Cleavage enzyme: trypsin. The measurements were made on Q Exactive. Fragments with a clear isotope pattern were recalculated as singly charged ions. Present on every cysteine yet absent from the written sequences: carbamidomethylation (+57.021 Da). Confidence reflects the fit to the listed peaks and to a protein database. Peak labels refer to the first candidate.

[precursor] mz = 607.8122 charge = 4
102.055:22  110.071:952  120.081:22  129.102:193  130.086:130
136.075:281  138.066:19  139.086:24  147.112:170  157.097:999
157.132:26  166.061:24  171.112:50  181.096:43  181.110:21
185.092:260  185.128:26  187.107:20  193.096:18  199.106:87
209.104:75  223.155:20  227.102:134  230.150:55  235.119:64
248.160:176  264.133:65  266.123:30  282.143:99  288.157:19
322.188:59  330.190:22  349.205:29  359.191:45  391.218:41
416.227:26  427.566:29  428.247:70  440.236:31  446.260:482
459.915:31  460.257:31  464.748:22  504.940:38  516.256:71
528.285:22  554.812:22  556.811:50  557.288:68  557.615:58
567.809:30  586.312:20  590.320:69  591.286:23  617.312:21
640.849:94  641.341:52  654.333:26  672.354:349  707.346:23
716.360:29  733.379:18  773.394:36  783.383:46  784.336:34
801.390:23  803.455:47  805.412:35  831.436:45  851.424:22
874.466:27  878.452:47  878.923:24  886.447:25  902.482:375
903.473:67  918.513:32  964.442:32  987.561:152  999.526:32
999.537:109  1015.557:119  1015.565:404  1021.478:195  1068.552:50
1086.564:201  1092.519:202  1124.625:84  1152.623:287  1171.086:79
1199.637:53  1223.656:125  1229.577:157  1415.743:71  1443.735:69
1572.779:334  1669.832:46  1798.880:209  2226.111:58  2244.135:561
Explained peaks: 147.112: y1 +K; 248.160: y2 +T; 349.205: y3 +T; 446.260: y4 +P; 964.442: y8; 1021.478: y9 +G; 1092.519: y10 +A; 1229.577: y11 +H; 707.346: y13²⁺ +AI; 716.360: y19³⁺; 2244.135: y20 +P; 1171.086: y21²⁺ +P; 185.092: b2 +SP; 282.143: b3 +P; 288.157: b5²⁺ +HR; 672.354: b6 +P; 801.390: b7 +E; 1086.564: b10 +TLA; 1199.637: b11 +I; 878.923: b16²⁺; 129.102: y1-H2O; 130.086: y1-NH3; 230.150: y2-H2O; 428.247: y4-H2O; 654.333: y6-H2O; 2226.111: y20-H2O; 264.133: b3-H2O; 557.288: b5-H2O; 783.383: b7-H2O; 1068.552: b10-H2O; 805.412: b15-H2O²⁺; 157.097: a2; 157.132: int LA-CO; 171.112: int PT-CO; 181.096: int PT-H2O; 185.128: int LA; 199.106: int PT; 209.104: int HA; 227.102: int PE; 235.119: int PH; 266.123: int HAG; 322.188: int AIH; 391.218: int PHR; 617.312: int PHRPE; 102.055: imm. E; 110.071: imm. H; 136.075: imm. Y
Peptide call: SPPHRPETLAIHAGYEPEPTTK - confident, 99%
Mods: none | Elemental formula: C108H166N30O34 | Theoretical neutral mass: 2427.2183 Da | Precursor error: +0.6 ppm | Backbone bonds with an ion: 17 of 21 | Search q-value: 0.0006 | Neutral mass: 2427.220 Da | Order not shown by the fragments: H4-R5, T8-L9, Y15-E16, P17-E18